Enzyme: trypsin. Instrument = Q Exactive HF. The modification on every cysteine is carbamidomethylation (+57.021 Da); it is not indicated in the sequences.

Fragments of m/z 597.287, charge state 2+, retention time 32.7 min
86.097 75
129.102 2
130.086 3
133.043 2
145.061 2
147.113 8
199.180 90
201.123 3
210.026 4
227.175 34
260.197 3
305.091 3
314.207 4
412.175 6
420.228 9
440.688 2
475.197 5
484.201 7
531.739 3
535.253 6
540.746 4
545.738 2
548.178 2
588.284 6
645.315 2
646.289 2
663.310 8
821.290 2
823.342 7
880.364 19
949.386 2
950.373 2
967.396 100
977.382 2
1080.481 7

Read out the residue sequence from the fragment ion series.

Given a precursor m/z of 597.287 and a charge of 2+, the neutral mass equals 1192.559 Da.

We read the y series from the C-terminus, starting from water plus a proton (19.018):
y1 147.113: +128.095 = K
y2 260.197: +113.084 = L/I
y3 420.228: +160.031 = C(+57.02)
y4 535.253: +115.025 = D
y5 663.310: +128.057 = Q
y6 823.342: +160.032 = C(+57.02)
y7 880.364: +57.022 = G
y8 967.396: +87.032 = S
y9 1080.481: +113.085 = L/I
The last y ion falls 113.09 short of MH+, which corresponds to L/I

b series | from N-terminus | start H+ (1.007):
b2 227.175: +226.168 = possibly L/I + L/I
b3 314.207: +87.032 = S

It matches LLSGCQDCLK, which is 1192.558 Da by calculation. Note that the steps do not separate L from I.

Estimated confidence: very strong
Fragment assignments: 86.097 [immonium L/I] | 129.102 [y1-18] | 130.086 [y1-17] | 133.043 [immonium C(cam)] | 145.061 [internal SG] | 147.113 [y1] | 199.180 [a2] | 201.123 [internal LS] | 227.175 [b2] | 260.197 [y2] | 305.091 [internal SGC] | 314.207 [b3] | 412.175 [y6^2+] | 420.228 [y3] | 440.688 [y7^2+] | 475.197 [y8-18^2+] | 484.201 [y8^2+] | 531.739 [y9-18^2+] | 535.253 [y4] | 540.746 [y9^2+] | 588.284 [precursor-18^2+] | 646.289 [y5-17] | 663.310 [y5] | 823.342 [y6] | 880.364 [y7] | 949.386 [y8-18] | 950.373 [y8-17] | 967.396 [y8] | 1080.481 [y9]